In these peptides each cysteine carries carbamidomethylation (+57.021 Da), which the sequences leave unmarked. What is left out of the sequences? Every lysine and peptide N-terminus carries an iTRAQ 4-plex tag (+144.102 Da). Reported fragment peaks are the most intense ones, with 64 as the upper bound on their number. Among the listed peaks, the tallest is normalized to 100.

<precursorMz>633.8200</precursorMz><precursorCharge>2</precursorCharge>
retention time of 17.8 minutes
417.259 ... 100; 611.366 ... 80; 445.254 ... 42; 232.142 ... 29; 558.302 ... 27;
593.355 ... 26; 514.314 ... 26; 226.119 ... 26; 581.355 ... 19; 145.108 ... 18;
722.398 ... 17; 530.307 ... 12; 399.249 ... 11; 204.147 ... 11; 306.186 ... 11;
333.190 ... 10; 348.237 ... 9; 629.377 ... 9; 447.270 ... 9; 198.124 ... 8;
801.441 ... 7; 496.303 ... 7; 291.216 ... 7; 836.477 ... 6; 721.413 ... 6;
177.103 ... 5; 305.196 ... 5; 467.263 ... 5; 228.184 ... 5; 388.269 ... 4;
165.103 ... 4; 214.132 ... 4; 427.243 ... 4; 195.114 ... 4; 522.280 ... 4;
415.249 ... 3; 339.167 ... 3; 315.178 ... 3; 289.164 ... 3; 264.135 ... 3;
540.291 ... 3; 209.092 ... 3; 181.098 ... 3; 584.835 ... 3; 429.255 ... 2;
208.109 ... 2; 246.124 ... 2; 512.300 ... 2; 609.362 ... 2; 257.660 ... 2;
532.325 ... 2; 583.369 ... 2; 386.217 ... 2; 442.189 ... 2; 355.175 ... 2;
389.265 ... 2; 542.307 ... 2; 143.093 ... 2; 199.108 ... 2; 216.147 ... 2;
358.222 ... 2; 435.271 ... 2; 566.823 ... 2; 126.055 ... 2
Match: STPQPPS(ph)GK (0.99)
Elemental formula: C46[13C]6H88N13[15N]2O19P
Calculated monoisotopic mass: 1265.6261 Da
Precursor error: -0.5 ppm
Bonds covered: 5 of 8
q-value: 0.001
From protein: General transcription factor IIF subunit 1 (GTF2F1, P35269)
Residues: 436-444
Organism: Homo sapiens
Observed mass: 1265.625 Da
Assignments:
145.108,tag ion
181.098,int(TP-H2O)
195.114,int(PP)
198.124,int(PQ-CO)
199.108,int(TP)
204.147,a1
226.119,int(PQ)
232.142,b1
257.660,y4-H3PO4^2+
291.216,y1
305.196,a2
306.186,y5-H3PO4^2+
315.178,b2-H2O
333.190,b2
348.237,y2
355.175,y5^2+
417.259,y3-H3PO4
514.314,y4-H3PO4
530.307,a4
540.291,b4-H2O
558.302,b4
584.835,parent-H3PO4^2+
611.366,y5-H3PO4
836.477,y7-H3PO4

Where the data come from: Sample from Homo sapiens. The sample: strain: HCT116; material: cells; extract: IMAC phosphopeptide enrichment; itraq mix: metastatic clone (116, 117) and non-metastatic parent clone (114, 115). Digest: trypsin. Instrument = LTQ Orbitrap Velos.